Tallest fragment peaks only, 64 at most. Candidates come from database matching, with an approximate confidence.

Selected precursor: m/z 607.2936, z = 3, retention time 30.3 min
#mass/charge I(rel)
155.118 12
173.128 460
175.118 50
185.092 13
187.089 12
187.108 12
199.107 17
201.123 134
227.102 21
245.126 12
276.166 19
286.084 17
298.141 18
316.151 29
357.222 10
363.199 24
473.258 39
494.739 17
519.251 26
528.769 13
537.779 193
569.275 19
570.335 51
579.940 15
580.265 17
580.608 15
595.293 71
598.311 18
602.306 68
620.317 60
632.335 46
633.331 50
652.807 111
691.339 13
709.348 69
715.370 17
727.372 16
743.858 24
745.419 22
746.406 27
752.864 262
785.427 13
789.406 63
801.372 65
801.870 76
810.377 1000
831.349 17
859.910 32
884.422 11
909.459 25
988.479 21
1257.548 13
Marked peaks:
| m/z | ion |
|---|---|
| 175.118 | y1 |
| 363.199 | y3 |
| 789.406 | y7 |
| 473.258 | y8^2 |
| 537.779 | y9^2 |
| 595.293 | y10^2 |
| 652.807 | y11^2 |
| 709.348 | y12^2 |
| 752.864 | y13^2 |
| 810.377 | y14^2 |
| 859.910 | y15^2 |
| 201.123 | b2 |
| 316.151 | b3 |
| 245.126 | y2-NH3 |
| 528.769 | y9-H2O^2 |
| 743.858 | y13-H2O^2 |
| 801.372 | y14-H2O^2 |
| 801.870 | y14-NH3^2 |
| 298.141 | b3-H2O |
| 173.128 | a2 |
| 185.092 | internal PS |
Top hit: TVDSLDDERPSIETSR, very strong
Modifications: none
Explained intensity: 79%
Bonds covered: 11 of 15
Measured neutral mass: 1818.859 Da
Specificity: one end was not made by the enzyme

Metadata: The sample originates from Arabidopsis thaliana. Proteolysis: trypsin.